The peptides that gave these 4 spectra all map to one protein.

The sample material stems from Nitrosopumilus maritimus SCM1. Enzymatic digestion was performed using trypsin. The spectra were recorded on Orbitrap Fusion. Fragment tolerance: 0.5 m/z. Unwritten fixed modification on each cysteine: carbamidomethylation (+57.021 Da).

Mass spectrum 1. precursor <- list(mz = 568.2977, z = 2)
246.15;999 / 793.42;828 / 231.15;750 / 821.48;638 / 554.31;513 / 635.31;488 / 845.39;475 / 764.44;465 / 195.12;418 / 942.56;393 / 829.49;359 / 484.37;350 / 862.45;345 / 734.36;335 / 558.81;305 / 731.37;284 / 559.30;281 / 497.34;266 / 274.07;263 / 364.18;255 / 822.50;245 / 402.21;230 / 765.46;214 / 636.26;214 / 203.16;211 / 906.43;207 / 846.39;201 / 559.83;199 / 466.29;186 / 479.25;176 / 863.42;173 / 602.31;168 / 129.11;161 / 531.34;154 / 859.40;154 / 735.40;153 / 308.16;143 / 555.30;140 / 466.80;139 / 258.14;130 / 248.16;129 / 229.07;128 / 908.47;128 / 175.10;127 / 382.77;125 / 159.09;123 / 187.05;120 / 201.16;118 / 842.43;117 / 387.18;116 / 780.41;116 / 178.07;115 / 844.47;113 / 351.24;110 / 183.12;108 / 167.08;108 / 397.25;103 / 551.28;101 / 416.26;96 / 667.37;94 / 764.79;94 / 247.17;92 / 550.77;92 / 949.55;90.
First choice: GEQGPLGPAGPR - firm, 99%
Annotated peaks: 159.09 is a2, 175.10 is y1, 187.05 is b2, 382.77 is y8 2+, 479.25 is y5-H2O, 497.34 is y5, 554.31 is y6, 555.30 is y6 13C, 558.81 is precursor-H2O 2+, 667.37 is y7, 764.44 is y8, 821.48 is y9, 822.50 is y9 13C, 949.55 is y10

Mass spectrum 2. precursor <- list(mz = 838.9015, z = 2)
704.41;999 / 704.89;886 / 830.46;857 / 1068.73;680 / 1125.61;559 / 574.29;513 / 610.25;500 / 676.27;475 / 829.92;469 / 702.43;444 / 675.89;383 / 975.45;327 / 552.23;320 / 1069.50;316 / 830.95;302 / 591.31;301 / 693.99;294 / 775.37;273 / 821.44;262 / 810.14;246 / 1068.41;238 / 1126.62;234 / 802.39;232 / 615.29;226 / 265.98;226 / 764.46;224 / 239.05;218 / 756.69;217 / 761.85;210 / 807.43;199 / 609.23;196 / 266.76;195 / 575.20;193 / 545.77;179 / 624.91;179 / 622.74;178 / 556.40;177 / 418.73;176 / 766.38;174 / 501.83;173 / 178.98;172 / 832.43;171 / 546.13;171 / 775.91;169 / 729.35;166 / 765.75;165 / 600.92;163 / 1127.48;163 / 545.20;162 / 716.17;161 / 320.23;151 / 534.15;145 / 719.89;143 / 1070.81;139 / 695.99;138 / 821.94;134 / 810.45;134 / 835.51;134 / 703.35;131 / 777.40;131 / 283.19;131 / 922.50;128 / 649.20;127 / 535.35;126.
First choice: GPDGPQGPPGDKGPTGDK - firm, 99%
Annotated peaks: 552.23 is b6, 574.29 is y6, 575.20 is y6 13C, 591.31 is b7-H2O, 609.23 is b7, 676.27 is y14 2+, 702.43 is y7, 703.35 is y7 13C, 704.41 is y15 2+, 761.85 is y16 2+, 775.37 is a9, 810.45 is y17 2+, 829.92 is precursor-H2O 2+, 832.43 is a10, 975.45 is b11, 1068.73 is y11, 1125.61 is y12, 1126.62 is y12 13C

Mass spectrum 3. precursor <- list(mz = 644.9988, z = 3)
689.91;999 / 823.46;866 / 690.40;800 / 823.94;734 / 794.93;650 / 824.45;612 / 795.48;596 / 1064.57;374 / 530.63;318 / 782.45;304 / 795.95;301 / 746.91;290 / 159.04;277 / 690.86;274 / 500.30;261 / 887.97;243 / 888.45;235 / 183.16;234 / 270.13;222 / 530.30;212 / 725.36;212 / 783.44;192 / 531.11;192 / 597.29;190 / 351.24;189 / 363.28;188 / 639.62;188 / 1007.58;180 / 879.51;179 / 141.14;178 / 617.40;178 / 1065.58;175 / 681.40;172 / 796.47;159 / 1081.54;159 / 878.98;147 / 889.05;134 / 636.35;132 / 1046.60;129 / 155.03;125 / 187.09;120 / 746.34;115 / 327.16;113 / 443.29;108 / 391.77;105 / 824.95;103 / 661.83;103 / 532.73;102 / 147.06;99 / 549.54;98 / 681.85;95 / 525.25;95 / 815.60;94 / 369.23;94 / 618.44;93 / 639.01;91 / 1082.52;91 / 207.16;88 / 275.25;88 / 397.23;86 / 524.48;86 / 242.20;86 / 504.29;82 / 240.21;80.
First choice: GTEGPIGEKGPQGPQGPAGAK - firm, 99%
Annotated peaks: 147.06 is y1, 159.04 is b2, 270.13 is b3-H2O, 275.25 is y3, 327.16 is b4-H2O, 363.28 is y8 2+, 391.77 is y9 2+, 443.29 is y5, 500.30 is y6, 504.29 is y11 2+, 530.63 is y17 3+, 532.73 is y12 2+, 597.29 is y13 2+, 661.83 is y14 2+, 689.91 is y15 2+, 725.36 is y8, 746.34 is y16 2+ or b16 2+, 782.45 is y9, 783.44 is y9 13C, 823.46 is y18 2+, 887.97 is y19 2+, 1007.58 is y11, 1064.57 is y12, 1065.58 is y12 13C

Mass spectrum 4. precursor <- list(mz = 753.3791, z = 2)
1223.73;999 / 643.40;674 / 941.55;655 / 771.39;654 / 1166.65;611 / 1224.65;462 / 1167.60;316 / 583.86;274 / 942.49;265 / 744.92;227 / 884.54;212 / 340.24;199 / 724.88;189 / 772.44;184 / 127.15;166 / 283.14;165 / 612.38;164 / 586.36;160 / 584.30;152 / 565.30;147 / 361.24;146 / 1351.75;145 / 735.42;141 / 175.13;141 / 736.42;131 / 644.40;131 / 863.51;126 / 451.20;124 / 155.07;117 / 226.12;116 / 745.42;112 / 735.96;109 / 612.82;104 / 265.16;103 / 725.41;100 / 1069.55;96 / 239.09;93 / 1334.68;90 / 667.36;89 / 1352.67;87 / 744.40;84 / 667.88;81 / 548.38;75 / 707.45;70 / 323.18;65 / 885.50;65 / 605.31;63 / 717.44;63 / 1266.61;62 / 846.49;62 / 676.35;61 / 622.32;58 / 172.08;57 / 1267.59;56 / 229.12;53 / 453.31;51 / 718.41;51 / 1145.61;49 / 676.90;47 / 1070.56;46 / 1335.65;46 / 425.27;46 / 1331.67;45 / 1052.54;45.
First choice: GPQGPQGIQGPQGER - firm, 99%
Annotated peaks: 127.15 is a2, 155.07 is b2, 175.13 is y1, 265.16 is b3-H2O, 283.14 is b3, 323.18 is b4-NH3, 340.24 is b4, 361.24 is y3, 548.38 is b6-NH3, 565.30 is b6, 583.86 is y11 2+, 586.36 is y5, 605.31 is b7-NH3, 612.38 is y12 2+, 622.32 is b7, 643.40 is y6, 644.40 is y6 13C, 667.36 is y13-H2O 2+, 676.35 is y13 2+, 707.45 is a8, 717.44 is b8-H2O, 724.88 is y14 2+, 735.42 is b8, 744.40 is precursor-H2O 2+, 771.39 is y7, 772.44 is y7 13C, 846.49 is b9-NH3, 863.51 is b9, 884.54 is y8, 885.50 is y8 13C, 941.55 is y9, 942.49 is y9 13C, 1052.54 is y10-NH3, 1069.55 is y10, 1070.56 is y10 13C, 1145.61 is b12, 1166.65 is y11, 1167.60 is y11 13C, 1223.73 is y12, 1224.65 is y12 13C, 1331.67 is b14, 1334.68 is y13-NH3, 1335.65 is y13-NH3 13C, 1351.75 is y13, 1352.67 is y13 13C

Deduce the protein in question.
Collagen triple helix repeat (Nmar_0682, A9A489).

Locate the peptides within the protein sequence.
GPDGPQGPPGDKGPTGDK (173-190), GTEGPIGEKGPQGPQGPAGAK (374-394), GPQGPQGIQGPQGER (452-466), GEQGPLGPAGPR (482-493).

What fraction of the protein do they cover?
66 of its 542 residues (12%).